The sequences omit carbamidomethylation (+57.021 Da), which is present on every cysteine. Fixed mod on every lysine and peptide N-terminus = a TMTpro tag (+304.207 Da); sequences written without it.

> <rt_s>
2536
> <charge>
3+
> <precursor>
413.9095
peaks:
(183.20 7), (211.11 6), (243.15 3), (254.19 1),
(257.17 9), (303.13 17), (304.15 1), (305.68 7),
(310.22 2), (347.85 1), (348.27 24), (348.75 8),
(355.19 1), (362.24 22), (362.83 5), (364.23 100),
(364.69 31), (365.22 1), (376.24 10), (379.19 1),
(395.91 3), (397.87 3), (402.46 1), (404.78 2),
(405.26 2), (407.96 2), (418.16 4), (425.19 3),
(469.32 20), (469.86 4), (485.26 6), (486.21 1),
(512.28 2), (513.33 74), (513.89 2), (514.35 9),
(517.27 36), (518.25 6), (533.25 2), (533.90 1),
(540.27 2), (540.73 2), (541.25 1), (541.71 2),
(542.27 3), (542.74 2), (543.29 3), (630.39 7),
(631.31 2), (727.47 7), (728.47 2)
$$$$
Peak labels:
364.23 → y7++
513.33 → b2
517.27 → y5
348.27 → a1
362.24 → b4++
469.32 → b6++
303.13 → y3
376.24 → b1
257.17 → b2++
727.47 → y7
305.68 → b3++
630.39 → y6
518.25 → y5 13C
485.26 → a2
418.16 → y4
533.25 → b8++
728.47 → y7 13C
631.31 → y6 13C
Top hit: AHPLVDAGR [firm]
Modified residues: only the fixed ones; Calculated monoisotopic mass: 1238.7056 Da; Precursor error: +0.9 ppm; Share of listed intensity explained: 75%; Cleavages seen: 7 of 8; Species: Streptomyces formicae

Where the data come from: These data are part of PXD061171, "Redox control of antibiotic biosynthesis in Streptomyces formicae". Taxon: Streptomyces formicae. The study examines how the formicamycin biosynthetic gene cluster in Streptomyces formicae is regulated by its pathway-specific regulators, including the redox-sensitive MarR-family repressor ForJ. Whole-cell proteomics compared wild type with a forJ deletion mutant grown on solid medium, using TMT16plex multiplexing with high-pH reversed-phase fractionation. The sample: material: whole-cell biomass; medium: SFM agar; time: 5 days growth. Enzymatic digestion was performed using trypsin. These are CID spectra acquired on Orbitrap Eclipse. Fragments were measured at unit resolution, so match them within 0.5 m/z.